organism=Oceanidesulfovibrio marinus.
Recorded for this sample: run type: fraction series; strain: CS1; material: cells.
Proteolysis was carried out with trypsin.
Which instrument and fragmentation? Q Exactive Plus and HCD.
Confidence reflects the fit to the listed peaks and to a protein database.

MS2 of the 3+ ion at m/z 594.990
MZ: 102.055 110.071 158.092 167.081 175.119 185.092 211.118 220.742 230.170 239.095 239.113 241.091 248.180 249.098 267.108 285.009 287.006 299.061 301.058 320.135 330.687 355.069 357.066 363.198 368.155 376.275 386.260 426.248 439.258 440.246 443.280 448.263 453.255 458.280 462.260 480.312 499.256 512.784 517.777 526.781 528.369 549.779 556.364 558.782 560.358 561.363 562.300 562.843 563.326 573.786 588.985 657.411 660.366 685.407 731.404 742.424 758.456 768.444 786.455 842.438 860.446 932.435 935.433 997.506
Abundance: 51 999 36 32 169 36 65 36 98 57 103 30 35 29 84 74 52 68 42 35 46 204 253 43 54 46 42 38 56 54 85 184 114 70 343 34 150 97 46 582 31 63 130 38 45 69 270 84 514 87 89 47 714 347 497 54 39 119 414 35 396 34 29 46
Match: [TMT6plex]-GVGLETHEAPSISTR, confident
Modifications: a TMT 6/10/11-plex tag on the N-terminus
Chemical formula: C73[13C]4H128N21[15N]O26
Theoretical neutral mass: 1781.9475 Da
Bonds covered: 10 of 14
Termini: one end was not made by the enzyme
Ions assigned:
102.055  E immonium
110.071  H immonium
158.092  y1-NH3
167.081  PS-H2O internal
175.119  y1
185.092  PS internal
211.118  TH-CO internal
230.170  cleaved tag
239.113  TH internal
249.098  HE-H2O internal
267.108  HE internal
330.687  y6++
363.198  y3
368.155  ETH internal
386.260  b2
443.280  b3
453.255  b7-H2O++
462.260  b7++
499.256  y9++
517.777  b8-H2O++
526.781  b8++
528.369  a4
549.779  y10++
556.364  b4
562.300  b9++
588.985  prec-H2O+++
657.411  a5
660.366  y6
685.407  b5
731.404  y7
758.456  a6
768.444  b6-H2O
786.455  b6
842.438  y8-H2O
860.446  y8
997.506  y9